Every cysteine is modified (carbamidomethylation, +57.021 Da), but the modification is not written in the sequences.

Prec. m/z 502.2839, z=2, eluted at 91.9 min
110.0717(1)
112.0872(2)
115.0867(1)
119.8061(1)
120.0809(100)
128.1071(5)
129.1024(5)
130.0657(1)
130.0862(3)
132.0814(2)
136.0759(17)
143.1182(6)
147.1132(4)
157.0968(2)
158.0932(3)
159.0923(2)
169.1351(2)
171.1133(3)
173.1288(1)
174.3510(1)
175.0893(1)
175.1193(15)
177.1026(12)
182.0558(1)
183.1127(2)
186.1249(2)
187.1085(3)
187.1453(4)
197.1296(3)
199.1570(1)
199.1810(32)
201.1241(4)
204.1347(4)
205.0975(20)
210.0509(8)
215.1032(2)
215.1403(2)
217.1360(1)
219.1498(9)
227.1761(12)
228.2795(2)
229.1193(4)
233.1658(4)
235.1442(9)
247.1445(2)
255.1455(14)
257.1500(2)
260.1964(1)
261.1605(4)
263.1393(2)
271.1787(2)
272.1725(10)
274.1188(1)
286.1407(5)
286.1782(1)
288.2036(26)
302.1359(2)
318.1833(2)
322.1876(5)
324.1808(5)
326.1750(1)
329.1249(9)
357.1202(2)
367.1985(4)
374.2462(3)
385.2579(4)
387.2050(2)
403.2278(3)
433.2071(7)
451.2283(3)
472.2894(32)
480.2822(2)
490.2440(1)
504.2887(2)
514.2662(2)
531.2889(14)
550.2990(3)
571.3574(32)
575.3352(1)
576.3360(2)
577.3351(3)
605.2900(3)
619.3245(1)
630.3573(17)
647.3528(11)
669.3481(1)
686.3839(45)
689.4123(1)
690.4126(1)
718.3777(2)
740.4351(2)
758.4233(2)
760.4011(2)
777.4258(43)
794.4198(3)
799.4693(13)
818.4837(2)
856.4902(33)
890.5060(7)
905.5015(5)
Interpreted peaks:
| m/z | ion |
|---|---|
| 175.1193 | y1 +R |
| 272.1725 | y2 +P |
| 385.2579 | y3 +L |
| 472.2894 | y4 +S |
| 571.3574 | y5 +V |
| 686.3839 | y6 +D |
| 799.4693 | y7 +L |
| 856.4902 | y8 +G |
| 205.0975 | b2 +FG |
| 318.1833 | b3 +L |
| 433.2071 | b4 +D |
| 158.0932 | y1-NH3 |
| 255.1455 | y2-NH3 |
| 514.2662 | b5-H2O |
| 177.1026 | a2 |
| 143.1182 | internal GL-CO |
| 171.1133 | internal GL |
| 173.1288 | internal SL-CO |
| 183.1127 | internal SL-H2O |
| 187.1085 | internal VS |
| 201.1241 | internal SL |
| 215.1032 | internal DV |
| 229.1193 | internal LD |
| 286.1407 | internal GLD |
| 302.1359 | internal DVS |
| 112.0872 | immonium R-NH3 |
| 120.0809 | immonium F |
Best match: FGLDVSLPR 0.99
Calculated mass: 1002.5498 Da
Precursor error: +3.4 ppm
Share of listed intensity explained: 52%
Protein match: Serpin-31 (100272195, C0J8I0)
Residues: 67-75
Species: Bombyx mori
Stretches of unproven order: none

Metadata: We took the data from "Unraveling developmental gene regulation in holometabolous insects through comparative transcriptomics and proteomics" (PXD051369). Sampled organism(s): Bombyx mori. Experimental condition: material: whole animal; time: pupa, day 3 post-pupation; stage: pupa. The protein sample was treated with trypsin for digestion. The mass spectrometer used was Orbitrap Exploris 480, with HCD as the fragmentation method.